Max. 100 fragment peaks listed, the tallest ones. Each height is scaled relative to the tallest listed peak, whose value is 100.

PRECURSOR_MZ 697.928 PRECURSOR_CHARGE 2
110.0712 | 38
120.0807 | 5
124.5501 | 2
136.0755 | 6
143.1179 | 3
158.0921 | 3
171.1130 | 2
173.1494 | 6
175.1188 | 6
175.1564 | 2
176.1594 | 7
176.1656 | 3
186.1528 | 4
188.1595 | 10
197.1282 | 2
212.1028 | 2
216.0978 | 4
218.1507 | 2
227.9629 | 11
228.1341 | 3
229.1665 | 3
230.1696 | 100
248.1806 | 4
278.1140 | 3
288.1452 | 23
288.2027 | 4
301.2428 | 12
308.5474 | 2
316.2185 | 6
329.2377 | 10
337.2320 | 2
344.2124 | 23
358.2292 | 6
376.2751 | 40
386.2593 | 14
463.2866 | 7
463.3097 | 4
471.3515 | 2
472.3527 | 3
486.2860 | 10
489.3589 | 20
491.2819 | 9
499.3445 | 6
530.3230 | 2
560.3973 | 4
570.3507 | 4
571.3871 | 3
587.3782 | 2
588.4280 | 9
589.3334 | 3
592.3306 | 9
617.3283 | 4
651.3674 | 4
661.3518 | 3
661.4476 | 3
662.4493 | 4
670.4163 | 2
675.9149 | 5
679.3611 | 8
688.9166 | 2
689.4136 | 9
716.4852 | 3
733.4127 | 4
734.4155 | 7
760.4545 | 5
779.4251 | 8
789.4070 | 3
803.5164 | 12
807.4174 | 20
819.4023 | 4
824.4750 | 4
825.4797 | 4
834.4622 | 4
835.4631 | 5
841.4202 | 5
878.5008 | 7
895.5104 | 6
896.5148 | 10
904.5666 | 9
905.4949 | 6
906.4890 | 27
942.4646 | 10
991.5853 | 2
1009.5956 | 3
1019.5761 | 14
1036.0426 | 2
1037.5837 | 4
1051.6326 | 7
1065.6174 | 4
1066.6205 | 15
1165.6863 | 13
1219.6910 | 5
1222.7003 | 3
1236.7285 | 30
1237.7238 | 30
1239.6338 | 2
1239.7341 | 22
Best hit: [TMT6plex]-NFTSQVLK[TMT6plex]
Confidence: very likely
Other candidates: none in contention
Mods: a TMT 6/10/11-plex tag on the N-terminus and a TMT 6/10/11-plex tag on K8
Molecular formula: C58[13C]8H109N13[15N]2O17
Share of listed intensity explained: 43%
Bonds covered: 7 of 7
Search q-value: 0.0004
Protein match: Probable methylcrotonoyl-CoA carboxylase beta chain, mitochondrial (Mccc2, Q9V9A7)
Neutral mass: 1393.841 Da
Residues whose order the peaks leave open: none
Fragment matches: whole tag 230.1696, y1 376.2751, b6 906.4890, b1 344.2124, y2 489.3589, b5 807.4174, b7 1019.5761, y5 803.5164, y3 588.4280, precursor-17^2+ 689.4136, b2 491.2819, b3 592.3306, y6 904.5666, a5 779.4251, b4 679.3611, a2 463.2866, y7 1051.6326, a1 316.2185, imm(F) 120.0807, a4 651.3674, y4 716.4852, b5-18 789.4070, b4-18 661.3518, y2-18 471.3515, precursor-18^2+ 688.9166

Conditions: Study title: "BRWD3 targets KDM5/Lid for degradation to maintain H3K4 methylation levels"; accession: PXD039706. Sample species: Drosophila melanogaster. Sample details: material: embryos; time: 18-24 h after egg laying; extract: anti-HA immunoprecipitation; mixed conditions: BRWD3-HA IP and Oregon-R control IP, 3 replicates each. Protein digestion was performed with trypsin. Data were collected with HCD fragmentation on Orbitrap Fusion.